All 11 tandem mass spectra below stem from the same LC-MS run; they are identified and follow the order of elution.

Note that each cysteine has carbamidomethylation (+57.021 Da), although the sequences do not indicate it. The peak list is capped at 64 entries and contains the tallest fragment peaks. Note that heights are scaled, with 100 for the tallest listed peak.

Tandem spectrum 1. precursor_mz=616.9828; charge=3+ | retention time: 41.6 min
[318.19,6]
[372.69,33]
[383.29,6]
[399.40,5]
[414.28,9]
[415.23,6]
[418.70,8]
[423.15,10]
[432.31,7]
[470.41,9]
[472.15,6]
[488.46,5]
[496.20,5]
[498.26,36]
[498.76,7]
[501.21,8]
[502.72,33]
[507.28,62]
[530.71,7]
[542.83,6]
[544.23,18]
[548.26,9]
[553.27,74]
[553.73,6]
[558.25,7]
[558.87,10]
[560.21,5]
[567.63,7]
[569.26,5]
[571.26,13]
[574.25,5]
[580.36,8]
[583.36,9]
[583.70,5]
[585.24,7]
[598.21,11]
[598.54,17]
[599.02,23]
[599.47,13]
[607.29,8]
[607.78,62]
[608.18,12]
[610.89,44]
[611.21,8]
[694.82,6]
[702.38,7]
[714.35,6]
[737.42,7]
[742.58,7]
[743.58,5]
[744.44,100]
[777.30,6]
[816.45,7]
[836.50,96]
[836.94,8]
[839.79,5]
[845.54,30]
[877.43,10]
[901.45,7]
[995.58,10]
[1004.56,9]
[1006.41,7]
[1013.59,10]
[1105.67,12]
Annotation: 548.26 (y5), 744.44 (y7), 372.69 (y7(2+)), 845.54 (y8), 1013.59 (y10), 507.28 (y10(2+)), 542.83 (y11(2+)), 399.40 (b4), 607.29 (b6), 383.29 (b8(2+)), 836.50 (b9), 418.70 (b9(2+)), 1004.56 (b11), 502.72 (b11(2+)), 1105.67 (b12), 553.27 (b12(2+)), 816.45 (b17(2+)), 995.58 (y10-H2O), 737.42 (a8), 611.21 (precursor-H2O(3+))
Interpretation: VGEIHASAAPATPVQDSAK
Match confidence: 0.99
Not ruled out: none
PTMs: none
Elemental formula: C79H129N23O28
Monoisotopic mass: 1847.9377 Da
Mass error: -6.0 ppm
Backbone bonds with an ion: 8 of 18
Neutral mass: 1847.927 Da

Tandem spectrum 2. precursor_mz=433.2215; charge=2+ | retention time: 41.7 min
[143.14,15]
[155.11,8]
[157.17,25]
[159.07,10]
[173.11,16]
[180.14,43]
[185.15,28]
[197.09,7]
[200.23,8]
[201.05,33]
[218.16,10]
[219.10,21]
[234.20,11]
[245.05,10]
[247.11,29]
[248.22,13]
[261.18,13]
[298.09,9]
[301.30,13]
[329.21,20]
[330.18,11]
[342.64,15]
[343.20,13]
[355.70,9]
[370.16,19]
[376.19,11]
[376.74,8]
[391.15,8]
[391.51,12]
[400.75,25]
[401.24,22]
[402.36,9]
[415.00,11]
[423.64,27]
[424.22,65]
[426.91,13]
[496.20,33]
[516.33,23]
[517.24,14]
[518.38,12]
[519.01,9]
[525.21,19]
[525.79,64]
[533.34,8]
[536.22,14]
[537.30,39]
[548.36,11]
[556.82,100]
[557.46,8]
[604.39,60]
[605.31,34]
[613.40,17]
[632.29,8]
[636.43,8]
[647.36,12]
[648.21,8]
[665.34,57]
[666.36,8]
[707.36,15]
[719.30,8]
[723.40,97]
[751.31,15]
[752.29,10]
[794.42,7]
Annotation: 234.20 (y2), 496.20 (y4), 723.40 (y7), 794.42 (y8), 143.14 (b2), 200.23 (b3), 370.16 (b5), 632.29 (b7), 719.30 (b8), 424.22 (precursor-H2O(2+))
Interpretation: AAGGLFDSK
Match confidence: 0.99
Not ruled out: none
PTMs: none
Elemental formula: C38H60N10O13
Monoisotopic mass: 864.4341 Da
Mass error: -6.6 ppm
Backbone bonds with an ion: 6 of 8
Neutral mass: 864.428 Da

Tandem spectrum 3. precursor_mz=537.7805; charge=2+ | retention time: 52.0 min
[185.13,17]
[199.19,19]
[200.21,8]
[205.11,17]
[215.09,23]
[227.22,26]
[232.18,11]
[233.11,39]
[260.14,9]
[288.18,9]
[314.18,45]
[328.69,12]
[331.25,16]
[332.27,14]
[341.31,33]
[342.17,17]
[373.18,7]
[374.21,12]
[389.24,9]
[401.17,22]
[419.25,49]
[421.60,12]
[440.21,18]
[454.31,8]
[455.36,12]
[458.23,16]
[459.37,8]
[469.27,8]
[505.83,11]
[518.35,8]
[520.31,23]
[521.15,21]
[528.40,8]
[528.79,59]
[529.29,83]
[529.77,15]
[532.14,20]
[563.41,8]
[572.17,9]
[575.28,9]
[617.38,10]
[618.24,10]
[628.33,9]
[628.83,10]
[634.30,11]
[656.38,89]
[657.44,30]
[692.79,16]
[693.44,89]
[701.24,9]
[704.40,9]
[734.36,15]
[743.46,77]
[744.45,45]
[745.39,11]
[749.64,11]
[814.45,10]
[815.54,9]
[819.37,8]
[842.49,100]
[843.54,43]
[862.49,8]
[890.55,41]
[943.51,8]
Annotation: 232.18 (y2), 331.25 (y3), 656.38 (y6), 328.69 (y6(2+)), 743.46 (y7), 842.49 (y8), 943.51 (y9), 233.11 (b2), 419.25 (b4), 215.09 (b2-H2O), 314.18 (b3-H2O), 401.17 (b4-H2O), 205.11 (a2), 617.38 (a6), 528.79 (precursor-H2O(2+)), 657.44 (y6 M+1)
Interpretation: MTVSPEVVGR
Match confidence: 0.99
Not ruled out: none
PTMs: none
Elemental formula: C45H79N13O15S
Monoisotopic mass: 1073.5539 Da
Mass error: -7.0 ppm
Backbone bonds with an ion: 6 of 9
Neutral mass: 1073.546 Da

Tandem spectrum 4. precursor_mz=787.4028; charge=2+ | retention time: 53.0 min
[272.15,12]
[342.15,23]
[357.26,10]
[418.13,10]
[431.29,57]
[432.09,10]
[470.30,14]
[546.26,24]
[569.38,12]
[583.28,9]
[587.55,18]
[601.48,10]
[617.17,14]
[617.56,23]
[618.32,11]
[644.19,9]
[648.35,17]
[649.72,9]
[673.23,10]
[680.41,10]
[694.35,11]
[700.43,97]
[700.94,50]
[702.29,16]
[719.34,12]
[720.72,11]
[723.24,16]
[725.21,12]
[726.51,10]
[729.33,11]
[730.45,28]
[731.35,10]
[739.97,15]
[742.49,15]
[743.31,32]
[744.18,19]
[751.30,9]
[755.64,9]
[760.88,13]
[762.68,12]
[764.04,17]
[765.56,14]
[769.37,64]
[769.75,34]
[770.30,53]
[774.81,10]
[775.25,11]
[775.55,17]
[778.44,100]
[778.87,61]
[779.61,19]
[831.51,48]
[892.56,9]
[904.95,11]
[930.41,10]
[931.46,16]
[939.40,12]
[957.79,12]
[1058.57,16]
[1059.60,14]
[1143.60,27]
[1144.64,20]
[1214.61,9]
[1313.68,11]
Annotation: 431.29 (y4), 546.26 (y5), 730.45 (y7), 831.51 (y8), 1058.57 (y10), 587.55 (y11(2+)), 700.43 (y13(2+)), 272.15 (b3), 644.19 (b6), 743.31 (b7), 1143.60 (b11), 1313.68 (b13), 357.26 (y3-NH3), 778.44 (precursor-H2O(2+)), 731.35 (y7 M+1), 744.18 (b7 M+1), 1144.64 (b11 M+1)
Interpretation: SSPEDKVTLADGLNK
Match confidence: 0.99
Not ruled out: none
PTMs: none
Elemental formula: C66H112N18O26
Monoisotopic mass: 1572.7995 Da
Mass error: -5.4 ppm
Backbone bonds with an ion: 10 of 14
Neutral mass: 1572.791 Da

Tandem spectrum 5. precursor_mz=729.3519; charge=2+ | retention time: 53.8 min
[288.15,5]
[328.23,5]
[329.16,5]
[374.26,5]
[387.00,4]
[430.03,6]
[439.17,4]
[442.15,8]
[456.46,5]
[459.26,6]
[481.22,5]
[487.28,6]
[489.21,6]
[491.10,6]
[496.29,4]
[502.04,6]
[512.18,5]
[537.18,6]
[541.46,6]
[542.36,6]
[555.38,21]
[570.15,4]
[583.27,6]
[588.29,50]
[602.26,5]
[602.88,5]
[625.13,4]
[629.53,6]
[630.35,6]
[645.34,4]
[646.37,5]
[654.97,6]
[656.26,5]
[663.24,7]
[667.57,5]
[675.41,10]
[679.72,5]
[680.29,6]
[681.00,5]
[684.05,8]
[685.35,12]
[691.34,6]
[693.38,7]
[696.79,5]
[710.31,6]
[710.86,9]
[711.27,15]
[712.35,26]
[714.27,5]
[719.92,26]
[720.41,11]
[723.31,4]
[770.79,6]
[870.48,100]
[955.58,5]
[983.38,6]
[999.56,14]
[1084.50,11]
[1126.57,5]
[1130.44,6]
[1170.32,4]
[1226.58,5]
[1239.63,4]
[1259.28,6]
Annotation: 374.26 (y4), 602.26 (y6), 870.48 (y9), 999.56 (y10), 328.23 (b3), 459.26 (b4), 588.29 (b5), 685.35 (b6), 955.58 (b9), 1084.50 (b10), 1226.58 (b12), 720.41 (precursor-H2O(2+))
Interpretation: VVEMEPGNVEAAGR
Match confidence: 0.99
Not ruled out: none
PTMs: none
Elemental formula: C60H100N18O22S
Monoisotopic mass: 1456.6980 Da
Mass error: -6.0 ppm
Backbone bonds with an ion: 8 of 13
Neutral mass: 1456.689 Da

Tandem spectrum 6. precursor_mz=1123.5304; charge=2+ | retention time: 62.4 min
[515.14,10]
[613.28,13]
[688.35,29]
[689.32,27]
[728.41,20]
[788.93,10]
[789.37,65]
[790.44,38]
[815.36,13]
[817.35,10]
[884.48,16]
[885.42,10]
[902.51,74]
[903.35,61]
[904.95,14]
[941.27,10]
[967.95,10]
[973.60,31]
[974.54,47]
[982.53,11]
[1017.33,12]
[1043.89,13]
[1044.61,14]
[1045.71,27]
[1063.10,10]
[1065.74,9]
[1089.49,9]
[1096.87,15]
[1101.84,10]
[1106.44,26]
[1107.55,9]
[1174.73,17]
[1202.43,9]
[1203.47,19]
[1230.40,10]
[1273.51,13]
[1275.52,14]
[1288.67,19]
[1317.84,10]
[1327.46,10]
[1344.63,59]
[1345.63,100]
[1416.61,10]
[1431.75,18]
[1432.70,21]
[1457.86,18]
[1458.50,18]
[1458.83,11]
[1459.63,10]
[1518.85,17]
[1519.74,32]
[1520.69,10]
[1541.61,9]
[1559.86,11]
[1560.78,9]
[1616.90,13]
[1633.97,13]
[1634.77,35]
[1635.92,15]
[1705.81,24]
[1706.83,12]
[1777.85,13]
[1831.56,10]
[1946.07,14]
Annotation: 688.35 (y6), 789.37 (y7), 902.51 (y8), 973.60 (y9), 1044.61 (y10), 1431.75 (y15), 1518.85 (y16), 1633.97 (y17), 817.35 (y17(2+)), 1017.33 (y22(2+)), 613.28 (b8), 728.41 (b9), 815.36 (b10), 1202.43 (b15), 1273.51 (b16), 884.48 (b11-H2O or y8-H2O), 1344.63 (b17 or y14), 790.44 (y7 M+1)
Interpretation: AAAAGEAADSSGGGEAALTNSALQR
Match confidence: 0.90
Not ruled out: none
PTMs: none
Elemental formula: C89H148N30O38
Monoisotopic mass: 2245.0571 Da
Mass error: -4.8 ppm
Backbone bonds with an ion: 9 of 24
Neutral mass: 2245.046 Da

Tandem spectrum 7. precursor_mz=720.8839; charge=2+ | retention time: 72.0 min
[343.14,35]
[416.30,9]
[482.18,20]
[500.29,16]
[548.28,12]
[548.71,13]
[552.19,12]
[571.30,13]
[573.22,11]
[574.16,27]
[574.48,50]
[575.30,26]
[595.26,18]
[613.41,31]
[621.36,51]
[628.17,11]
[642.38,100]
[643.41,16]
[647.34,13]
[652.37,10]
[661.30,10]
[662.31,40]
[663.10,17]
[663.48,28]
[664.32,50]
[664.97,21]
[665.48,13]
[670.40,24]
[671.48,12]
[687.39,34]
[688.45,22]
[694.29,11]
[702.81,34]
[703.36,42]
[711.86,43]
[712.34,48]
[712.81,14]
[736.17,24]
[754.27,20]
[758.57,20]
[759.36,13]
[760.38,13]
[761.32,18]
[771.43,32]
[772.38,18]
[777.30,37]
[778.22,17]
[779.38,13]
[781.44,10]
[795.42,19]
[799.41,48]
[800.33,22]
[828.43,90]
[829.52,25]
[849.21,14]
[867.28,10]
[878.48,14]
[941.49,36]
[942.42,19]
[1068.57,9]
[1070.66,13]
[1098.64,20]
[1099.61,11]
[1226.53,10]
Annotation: 343.14 (y3), 642.38 (y6), 771.43 (y7), 828.43 (y8), 941.49 (y9), 571.30 (y11(2+)), 500.29 (b5), 613.41 (b6), 670.40 (b7), 799.41 (b8), 1098.64 (b11), 482.18 (b5-H2O), 652.37 (b7-H2O), 781.44 (b8-H2O), 878.48 (b9-H2O), 711.86 (precursor-H2O(2+)), 643.41 (y6 M+1), 671.48 (b7 M+1), 772.38 (y7 M+1), 800.33 (b8 M+1), 829.52 (y8 M+1), 942.42 (y9 M+1), 1099.61 (b11 M+1)
Interpretation: SVLAEIGEPTTPAR
Match confidence: 0.99
Not ruled out: none
PTMs: none
Elemental formula: C62H105N17O22
Monoisotopic mass: 1439.7620 Da
Mass error: -6.1 ppm
Backbone bonds with an ion: 6 of 13
Neutral mass: 1439.753 Da

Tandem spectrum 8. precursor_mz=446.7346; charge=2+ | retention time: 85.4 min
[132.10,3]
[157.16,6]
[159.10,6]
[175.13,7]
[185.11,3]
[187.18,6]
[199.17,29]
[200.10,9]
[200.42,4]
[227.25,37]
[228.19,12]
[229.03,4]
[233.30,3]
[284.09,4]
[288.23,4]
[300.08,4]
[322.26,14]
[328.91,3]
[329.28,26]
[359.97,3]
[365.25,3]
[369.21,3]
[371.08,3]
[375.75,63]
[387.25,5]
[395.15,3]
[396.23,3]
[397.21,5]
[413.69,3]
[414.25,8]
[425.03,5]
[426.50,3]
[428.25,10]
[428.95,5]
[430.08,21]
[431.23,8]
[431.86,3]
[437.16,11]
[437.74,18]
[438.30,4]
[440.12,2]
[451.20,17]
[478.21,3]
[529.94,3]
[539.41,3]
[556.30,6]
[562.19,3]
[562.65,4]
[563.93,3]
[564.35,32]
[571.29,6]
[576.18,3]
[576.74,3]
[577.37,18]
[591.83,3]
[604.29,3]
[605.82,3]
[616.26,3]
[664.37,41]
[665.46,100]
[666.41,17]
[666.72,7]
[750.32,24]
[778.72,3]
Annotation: 175.13 (y1), 322.26 (y2), 451.20 (y3), 564.35 (y4), 750.32 (y5), 375.75 (y5(2+)), 329.28 (b3), 571.29 (b5), 157.16 (y1-H2O), 414.25 (a4), 437.74 (precursor-H2O(2+)), 159.10 (imm(W))
Interpretation: AAWLEFR
Match confidence: 0.99
Not ruled out: none
PTMs: none
Elemental formula: C43H61N11O10
Monoisotopic mass: 891.4603 Da
Mass error: -6.3 ppm
Backbone bonds with an ion: 5 of 6
Neutral mass: 891.455 Da

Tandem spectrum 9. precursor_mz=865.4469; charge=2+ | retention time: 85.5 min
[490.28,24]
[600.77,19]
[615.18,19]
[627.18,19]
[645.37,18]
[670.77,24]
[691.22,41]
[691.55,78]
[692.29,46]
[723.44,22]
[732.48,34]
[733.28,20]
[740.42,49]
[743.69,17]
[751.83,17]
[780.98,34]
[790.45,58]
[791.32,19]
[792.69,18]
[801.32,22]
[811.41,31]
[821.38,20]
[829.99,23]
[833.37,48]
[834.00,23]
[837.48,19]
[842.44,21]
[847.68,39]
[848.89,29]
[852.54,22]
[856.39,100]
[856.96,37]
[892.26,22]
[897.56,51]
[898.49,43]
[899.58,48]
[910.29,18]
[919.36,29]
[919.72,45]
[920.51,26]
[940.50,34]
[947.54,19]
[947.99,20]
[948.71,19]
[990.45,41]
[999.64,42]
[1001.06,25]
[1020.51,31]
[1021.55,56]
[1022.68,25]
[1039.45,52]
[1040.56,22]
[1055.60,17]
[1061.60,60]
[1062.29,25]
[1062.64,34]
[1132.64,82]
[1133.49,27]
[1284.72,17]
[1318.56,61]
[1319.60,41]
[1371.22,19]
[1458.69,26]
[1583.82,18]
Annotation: 691.55 (y7), 790.45 (y8), 919.72 (y9), 990.45 (y10), 1061.60 (y11), 1132.64 (y12), 1318.56 (y14), 740.42 (b8), 811.41 (b9), 940.50 (b10), 1039.45 (b11), 1284.72 (b14), 1583.82 (b17), 723.44 (b8-NH3), 1021.55 (b11-H2O), 856.39 (precursor-H2O(2+)), 791.32 (y8 M+1), 1022.68 (b11-H2O M+1), 1040.56 (b11 M+1), 1133.49 (y12 M+1), 1319.60 (y14 M+1)
Interpretation: LGQLGEAAAEVSSADALK
Match confidence: 0.99
Not ruled out: none
PTMs: none
Elemental formula: C73H124N20O28
Monoisotopic mass: 1728.8894 Da
Mass error: -5.9 ppm
Backbone bonds with an ion: 9 of 17
Neutral mass: 1728.879 Da

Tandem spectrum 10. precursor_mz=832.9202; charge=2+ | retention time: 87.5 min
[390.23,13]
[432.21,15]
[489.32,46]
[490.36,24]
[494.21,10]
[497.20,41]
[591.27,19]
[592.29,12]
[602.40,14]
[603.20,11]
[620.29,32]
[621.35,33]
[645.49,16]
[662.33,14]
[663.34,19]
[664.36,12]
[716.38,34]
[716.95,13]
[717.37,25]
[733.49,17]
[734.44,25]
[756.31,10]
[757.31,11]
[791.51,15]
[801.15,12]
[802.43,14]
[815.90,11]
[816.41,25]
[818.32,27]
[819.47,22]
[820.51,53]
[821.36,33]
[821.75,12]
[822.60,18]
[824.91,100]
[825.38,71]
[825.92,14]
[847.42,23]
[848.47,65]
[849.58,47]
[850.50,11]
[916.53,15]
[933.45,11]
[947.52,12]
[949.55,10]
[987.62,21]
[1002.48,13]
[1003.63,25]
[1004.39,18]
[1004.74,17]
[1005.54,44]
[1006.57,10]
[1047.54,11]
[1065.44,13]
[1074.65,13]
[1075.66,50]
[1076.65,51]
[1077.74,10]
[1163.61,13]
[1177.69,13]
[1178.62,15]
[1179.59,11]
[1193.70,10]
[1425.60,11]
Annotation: 432.21 (y4), 489.32 (y5), 602.40 (y6), 733.49 (y7), 847.42 (y8), 1003.63 (y10), 1074.65 (y11), 591.27 (b5), 662.33 (b6), 818.32 (b8), 824.91 (precursor-NH3(2+))
Interpretation: FSQEVAGVNMLGTVGR
Match confidence: 0.90
Not ruled out: none
PTMs: none
Elemental formula: C71H117N21O23S
Monoisotopic mass: 1663.8352 Da
Mass error: -5.6 ppm
Backbone bonds with an ion: 7 of 15
Neutral mass: 1663.826 Da

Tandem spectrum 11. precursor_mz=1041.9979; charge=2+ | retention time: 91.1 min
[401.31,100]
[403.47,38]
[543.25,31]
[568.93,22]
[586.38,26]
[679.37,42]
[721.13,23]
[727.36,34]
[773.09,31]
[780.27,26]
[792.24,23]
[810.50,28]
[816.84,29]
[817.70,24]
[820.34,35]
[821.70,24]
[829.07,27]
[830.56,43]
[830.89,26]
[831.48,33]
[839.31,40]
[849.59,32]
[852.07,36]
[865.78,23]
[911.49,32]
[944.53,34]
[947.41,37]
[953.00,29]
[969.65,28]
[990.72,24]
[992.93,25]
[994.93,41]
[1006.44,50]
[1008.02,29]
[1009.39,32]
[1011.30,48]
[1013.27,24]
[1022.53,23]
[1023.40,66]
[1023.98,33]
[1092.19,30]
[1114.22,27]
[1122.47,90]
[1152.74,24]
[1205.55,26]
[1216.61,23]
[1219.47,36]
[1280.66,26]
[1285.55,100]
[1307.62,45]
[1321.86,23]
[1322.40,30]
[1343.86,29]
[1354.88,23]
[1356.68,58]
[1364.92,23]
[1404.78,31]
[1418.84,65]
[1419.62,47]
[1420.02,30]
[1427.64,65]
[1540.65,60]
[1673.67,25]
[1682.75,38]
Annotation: 401.31 (y3), 679.37 (y5), 792.24 (y6), 849.59 (y7), 1122.47 (y10), 1285.55 (y11), 1356.68 (y12), 1427.64 (y13), 1540.65 (y14), 821.70 (y15(2+)), 543.25 (b5), 727.36 (b7), 1404.78 (b14), 1682.75 (b16), 780.27 (b8-H2O), 1216.61 (b12-H2O)
Interpretation: LVNDTLAAYGDTGIYDPER
Match confidence: 0.99
Not ruled out: none
PTMs: none
Elemental formula: C91H139N23O33
Monoisotopic mass: 2081.9906 Da
Mass error: -4.5 ppm
Backbone bonds with an ion: 10 of 18
Neutral mass: 2081.981 Da

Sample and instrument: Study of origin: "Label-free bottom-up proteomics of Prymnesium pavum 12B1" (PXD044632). Origin (species): Prymnesium parvum. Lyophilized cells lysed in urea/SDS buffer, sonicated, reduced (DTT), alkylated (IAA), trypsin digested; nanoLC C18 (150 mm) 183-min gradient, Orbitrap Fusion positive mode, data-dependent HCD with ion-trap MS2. Protease used: trypsin. Instrument and fragmentation method: Orbitrap Fusion, CID. Fragments were measured at unit resolution, so match them within 0.5 m/z.